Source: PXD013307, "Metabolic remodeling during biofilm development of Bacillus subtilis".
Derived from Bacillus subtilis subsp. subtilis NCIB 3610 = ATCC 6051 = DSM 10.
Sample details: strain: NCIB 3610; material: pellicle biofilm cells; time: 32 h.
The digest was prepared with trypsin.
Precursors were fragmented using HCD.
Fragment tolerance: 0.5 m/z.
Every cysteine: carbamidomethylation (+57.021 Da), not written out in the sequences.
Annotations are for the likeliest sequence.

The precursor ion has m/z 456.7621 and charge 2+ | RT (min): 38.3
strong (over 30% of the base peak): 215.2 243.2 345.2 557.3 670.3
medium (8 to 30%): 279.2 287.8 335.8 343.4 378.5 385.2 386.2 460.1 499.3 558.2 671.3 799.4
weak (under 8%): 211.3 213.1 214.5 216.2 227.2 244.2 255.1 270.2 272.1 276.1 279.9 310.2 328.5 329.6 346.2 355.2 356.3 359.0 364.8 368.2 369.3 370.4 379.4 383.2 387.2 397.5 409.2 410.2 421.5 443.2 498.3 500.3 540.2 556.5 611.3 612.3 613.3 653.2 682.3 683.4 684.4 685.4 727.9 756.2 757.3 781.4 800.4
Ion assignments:
| m/z | ion |
|---|---|
| 345.2 | y3 +GIR |
| 460.1 | y4 +D |
| 557.3 | y5 +P |
| 279.2 | y5++ |
| 670.3 | y6 +L |
| 335.8 | y6++ |
| 799.4 | y7 +E |
| 243.2 | b2 +LE |
| 781.4 | y7-H2O |
| 215.2 | a2 |
| 558.2 | y5 13C |
| 671.3 | y6 13C |
| 800.4 | y7 13C |
Peptide candidates: {"LELPDGIR": "99%"}
PTMs: none
Mass error: +2.2 ppm
Explained intensity: 65%
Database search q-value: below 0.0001
Protein: Large ribosomal subunit protein bL9 (rplI, P37437)
Location: 115-122
Residues the ladder does not order: G6-R8